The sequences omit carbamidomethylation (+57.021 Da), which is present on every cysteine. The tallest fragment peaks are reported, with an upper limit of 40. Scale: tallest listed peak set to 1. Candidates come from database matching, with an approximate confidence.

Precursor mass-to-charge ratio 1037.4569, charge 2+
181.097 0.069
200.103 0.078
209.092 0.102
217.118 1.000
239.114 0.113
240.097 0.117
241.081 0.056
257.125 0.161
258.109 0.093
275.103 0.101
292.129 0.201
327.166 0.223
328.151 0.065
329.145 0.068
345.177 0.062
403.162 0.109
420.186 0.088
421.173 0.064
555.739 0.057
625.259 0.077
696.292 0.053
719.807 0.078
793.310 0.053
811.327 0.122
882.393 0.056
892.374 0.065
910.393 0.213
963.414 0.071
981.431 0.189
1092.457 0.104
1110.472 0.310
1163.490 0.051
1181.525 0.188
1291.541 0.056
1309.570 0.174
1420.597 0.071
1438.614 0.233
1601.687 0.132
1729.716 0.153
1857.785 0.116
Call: EETGAHADVAEAQEYQQPT
Posterior probability: 99%
Modified residues: none
Calculated mass: 2072.8923 Da
Precursor mass error: +3.3 ppm
Intensity explained: 93%
Cleavages seen: 12 of 18
Source protein: Small ribosomal subunit protein uS2 (rps-0, P46769)
Position in protein: 218-236
Measured neutral mass: 2072.899 Da
Peptide ends: one end was not made by the enzyme
Order not shown by the fragments: E1-H6, P18-T19
Interpreted peaks:
y2	217.118
b11	1110.472
b14	1438.614
y3-18	327.166
b9	910.393
internal YQ	292.129
b10	981.431
b12	1181.525
b13	1309.570
internal QQ	257.125
b16	1729.716
b15	1601.687
b8	811.327
internal QE-18	240.097
b17	1857.785
internal QEY-18	403.162
b11-18	1092.457
internal QE	258.109
internal YQQ	420.186
internal AQ	200.103
b14^2+	719.807
b6	625.259
b14-18	1420.597
b10-18	963.414
internal EAQ	329.145
y3-17	328.151
b9-18	892.374
internal QEY	421.173
y3	345.177
b11^2+	555.739
b13-18	1291.541
a9	882.393
b2-18	241.081
b7	696.292
b8-18	793.310
b12-18	1163.490

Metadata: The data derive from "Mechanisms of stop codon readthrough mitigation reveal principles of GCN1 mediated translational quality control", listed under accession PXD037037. Species listed for the study: Caenorhabditis elegans and Homo sapiens. Enzymatic digestion was performed using trypsin. Measured on Q Exactive HF (HCD).